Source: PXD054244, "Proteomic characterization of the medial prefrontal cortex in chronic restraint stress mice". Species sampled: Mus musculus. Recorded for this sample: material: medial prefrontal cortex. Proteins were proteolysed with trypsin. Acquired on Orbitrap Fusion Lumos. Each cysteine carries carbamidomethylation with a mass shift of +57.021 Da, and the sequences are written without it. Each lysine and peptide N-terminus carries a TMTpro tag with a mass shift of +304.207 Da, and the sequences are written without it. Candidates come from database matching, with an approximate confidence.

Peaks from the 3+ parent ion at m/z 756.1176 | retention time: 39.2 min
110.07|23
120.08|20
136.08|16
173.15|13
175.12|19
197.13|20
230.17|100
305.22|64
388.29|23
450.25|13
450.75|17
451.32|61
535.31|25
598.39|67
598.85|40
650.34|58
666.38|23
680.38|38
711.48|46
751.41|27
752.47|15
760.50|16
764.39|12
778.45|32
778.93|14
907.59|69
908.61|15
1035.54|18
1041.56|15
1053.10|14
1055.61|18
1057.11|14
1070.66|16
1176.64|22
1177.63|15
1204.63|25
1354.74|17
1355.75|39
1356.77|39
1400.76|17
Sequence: TEDGGKYPVIFK - very strong
Mods: only the fixed ones
Theoretical neutral mass: 2265.3191 Da
Explained intensity: 50%
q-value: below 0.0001
Protein: Phosphatidylinositol 3-kinase catalytic subunit type 3 (Pik3c3, Q6PF93)
Location: 625-636
Species: Mus musculus
Neutral mass: 2265.331 Da
Order taken from the database: T1-E2, P8-V9
Interpreted peaks: immonium F (120.08); immonium Y (136.08); PV internal (197.13); cleaved tag (305.22); y1 (451.32); b2 (535.31); y2 (598.39); b6++ (598.85); b3 (650.34); b7++ (680.38); y3 (711.48); b5 (764.39); b9++ (778.45); y5 (907.59); y6 (1070.66)